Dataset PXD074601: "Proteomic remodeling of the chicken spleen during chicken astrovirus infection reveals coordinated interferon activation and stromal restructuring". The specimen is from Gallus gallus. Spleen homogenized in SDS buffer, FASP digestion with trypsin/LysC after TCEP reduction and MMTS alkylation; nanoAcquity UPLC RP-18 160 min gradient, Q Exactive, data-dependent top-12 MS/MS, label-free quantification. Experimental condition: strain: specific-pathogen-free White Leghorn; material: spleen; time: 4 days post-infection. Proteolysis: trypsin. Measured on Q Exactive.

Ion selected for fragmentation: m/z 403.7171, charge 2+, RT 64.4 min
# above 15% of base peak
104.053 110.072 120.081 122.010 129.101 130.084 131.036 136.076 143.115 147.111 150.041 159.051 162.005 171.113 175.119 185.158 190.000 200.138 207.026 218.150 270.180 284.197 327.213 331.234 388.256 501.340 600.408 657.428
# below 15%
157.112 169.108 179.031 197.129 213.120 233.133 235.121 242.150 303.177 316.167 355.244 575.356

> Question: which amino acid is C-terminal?
Lysine, written K.

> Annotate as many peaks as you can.
y1 = 147.111; y5 = 600.408; y6 = 657.428; b2 = 207.026; y1-H2O = 129.101; y1-NH3 = 130.084; a1 = 122.010; a2 = 179.031

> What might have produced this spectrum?
C[+45.9877]GQILVK
Conf.: fairly confident

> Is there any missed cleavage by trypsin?
No, none.

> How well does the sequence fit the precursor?
Computed m/z 403.7168, giving +0.8 ppm error.

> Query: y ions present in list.
y1, y5 and y6.